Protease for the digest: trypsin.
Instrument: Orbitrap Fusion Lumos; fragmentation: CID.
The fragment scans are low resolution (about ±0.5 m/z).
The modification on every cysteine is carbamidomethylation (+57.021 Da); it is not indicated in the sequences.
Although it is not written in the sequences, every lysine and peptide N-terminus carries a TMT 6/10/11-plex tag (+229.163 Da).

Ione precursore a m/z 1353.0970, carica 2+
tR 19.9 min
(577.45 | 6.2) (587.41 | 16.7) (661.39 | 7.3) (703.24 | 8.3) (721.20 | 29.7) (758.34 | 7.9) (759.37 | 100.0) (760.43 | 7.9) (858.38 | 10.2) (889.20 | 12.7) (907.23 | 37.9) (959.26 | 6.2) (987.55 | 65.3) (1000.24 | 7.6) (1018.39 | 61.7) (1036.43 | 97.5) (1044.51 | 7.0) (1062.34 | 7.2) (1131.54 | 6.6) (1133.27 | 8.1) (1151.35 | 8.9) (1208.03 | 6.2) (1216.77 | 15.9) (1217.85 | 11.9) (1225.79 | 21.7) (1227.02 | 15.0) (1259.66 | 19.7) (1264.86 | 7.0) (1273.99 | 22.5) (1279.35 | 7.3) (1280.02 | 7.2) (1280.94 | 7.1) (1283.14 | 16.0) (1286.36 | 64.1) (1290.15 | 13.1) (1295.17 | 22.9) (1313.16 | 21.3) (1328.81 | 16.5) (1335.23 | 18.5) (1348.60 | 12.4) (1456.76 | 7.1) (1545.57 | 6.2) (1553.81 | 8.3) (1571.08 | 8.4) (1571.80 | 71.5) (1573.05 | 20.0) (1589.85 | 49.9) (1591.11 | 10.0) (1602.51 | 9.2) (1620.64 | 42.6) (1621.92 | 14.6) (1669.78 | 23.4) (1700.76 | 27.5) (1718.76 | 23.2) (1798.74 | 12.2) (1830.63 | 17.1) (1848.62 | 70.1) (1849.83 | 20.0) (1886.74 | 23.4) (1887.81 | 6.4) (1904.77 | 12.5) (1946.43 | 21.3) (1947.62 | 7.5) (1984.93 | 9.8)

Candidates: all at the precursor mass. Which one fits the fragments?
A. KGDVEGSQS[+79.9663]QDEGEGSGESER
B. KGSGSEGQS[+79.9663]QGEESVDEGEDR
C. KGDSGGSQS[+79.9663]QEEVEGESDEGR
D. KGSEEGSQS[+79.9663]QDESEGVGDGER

Answer: A, KGDVEGSQS[+79.9663]QDEGEGSGESER. Matched ions (b and y): 18 for A, 6 for B, 3 for C and 6 for D.

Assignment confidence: near certain
Peak annotations: y5 at 577.45, b1 at 587.41, y7-H2O at 703.24, y7 at 721.20, b3 at 759.37, b3 isotope at 760.43, b4 at 858.38, y9-H2O at 889.20, y9 at 907.23, b5 at 987.55, y10 at 1036.43, b7 at 1131.54, y11 at 1151.35, b8 at 1259.66, y12 at 1279.35, b9-H3PO4 at 1328.81, y13-H3PO4 at 1348.60, b10-H3PO4 at 1456.76, b11-H3PO4 at 1571.80, y16-H3PO4 at 1620.64, b11 at 1669.78, b12-H3PO4 at 1700.76, y16 at 1718.76, b12 at 1798.74, y17-NH3 at 1830.63, y18-H3PO4 at 1848.62, b14-H3PO4 at 1886.74, b14-H3PO4 isotope at 1887.81, b14 at 1984.93